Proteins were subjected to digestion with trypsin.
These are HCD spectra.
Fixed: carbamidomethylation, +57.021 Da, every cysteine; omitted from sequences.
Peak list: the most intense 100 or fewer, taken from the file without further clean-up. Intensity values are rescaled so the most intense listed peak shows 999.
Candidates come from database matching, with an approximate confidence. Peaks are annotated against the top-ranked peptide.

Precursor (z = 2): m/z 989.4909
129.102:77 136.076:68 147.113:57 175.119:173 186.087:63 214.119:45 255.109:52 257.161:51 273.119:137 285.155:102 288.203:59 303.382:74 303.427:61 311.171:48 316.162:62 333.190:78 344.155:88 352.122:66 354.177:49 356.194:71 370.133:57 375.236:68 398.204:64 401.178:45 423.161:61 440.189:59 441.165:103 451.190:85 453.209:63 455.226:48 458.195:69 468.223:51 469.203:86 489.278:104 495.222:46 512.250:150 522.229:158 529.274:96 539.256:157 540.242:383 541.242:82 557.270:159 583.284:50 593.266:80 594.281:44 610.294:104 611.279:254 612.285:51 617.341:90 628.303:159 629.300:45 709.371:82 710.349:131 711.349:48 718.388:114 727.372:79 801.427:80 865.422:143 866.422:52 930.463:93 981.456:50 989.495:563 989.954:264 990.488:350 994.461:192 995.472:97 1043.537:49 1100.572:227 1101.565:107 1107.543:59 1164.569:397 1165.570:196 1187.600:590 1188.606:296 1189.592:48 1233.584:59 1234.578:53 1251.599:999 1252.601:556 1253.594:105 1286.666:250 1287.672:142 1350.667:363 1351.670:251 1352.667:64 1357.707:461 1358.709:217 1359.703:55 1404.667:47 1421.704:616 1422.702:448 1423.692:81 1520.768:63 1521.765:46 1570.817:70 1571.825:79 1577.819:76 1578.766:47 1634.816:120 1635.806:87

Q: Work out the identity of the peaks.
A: [(175.119, "y1"), (186.087, "internal NA"), (214.119, "internal GGV"), (255.109, "b3-H2O"), (273.119, "b3"), (285.155, "internal AGGV"), (288.203, "y2"), (316.162, "a4"), (344.155, "b4"), (375.236, "y3"), (401.178, "b5"), (440.189, "b6-H2O"), (458.195, "b6"), (489.278, "y4"), (529.274, "a7"), (539.256, "b7-H2O"), (540.242, "b7-NH3"), (541.242, "b7-NH3 isotope"), (557.270, "b7"), (610.294, "b8-H2O"), (611.279, "b8-NH3"), (612.285, "b8-NH3 isotope"), (617.341, "y5"), (628.303, "b8"), (709.371, "b9-H2O"), (710.349, "b9-NH3"), (711.349, "b9-NH3 isotope"), (718.388, "y6"), (727.372, "b9"), (865.422, "y7"), (866.422, "y7 isotope"), (930.463, "y8-CH4SO"), (994.461, "y8"), (995.472, "y8 isotope"), (1100.572, "y10-CH4SO"), (1101.565, "y10-CH4SO isotope"), (1107.543, "y9"), (1164.569, "y10"), (1165.570, "y10 isotope"), (1187.600, "y11-CH4SO"), (1188.606, "y11-CH4SO isotope"), (1233.584, "y11-H2O"), (1234.578, "y11-H2O isotope"), (1251.599, "y11"), (1252.601, "y11 isotope"), (1253.594, "y11 2nd isotope"), (1286.666, "y12-CH4SO"), (1287.672, "y12-CH4SO isotope"), (1350.667, "y12"), (1351.670, "y12 isotope"), (1352.667, "y12 2nd isotope"), (1357.707, "y13-CH4SO"), (1358.709, "y13-CH4SO isotope"), (1359.703, "y13-CH4SO 2nd isotope"), (1404.667, "y13-NH3"), (1421.704, "y13"), (1422.702, "y13 isotope"), (1520.768, "y14"), (1521.765, "y14 isotope"), (1570.817, "y16-CH4SO"), (1571.825, "y16-CH4SO isotope"), (1634.816, "y16"), (1635.806, "y16 isotope")]

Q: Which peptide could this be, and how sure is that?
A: ASNAGGVAVSGLEM[Oxidation]TQNSLR
Confidence: firm, 99%

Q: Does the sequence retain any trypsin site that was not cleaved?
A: No.

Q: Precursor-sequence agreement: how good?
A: The calculated m/z comes out at 989.4866, for an error of +4.4 ppm.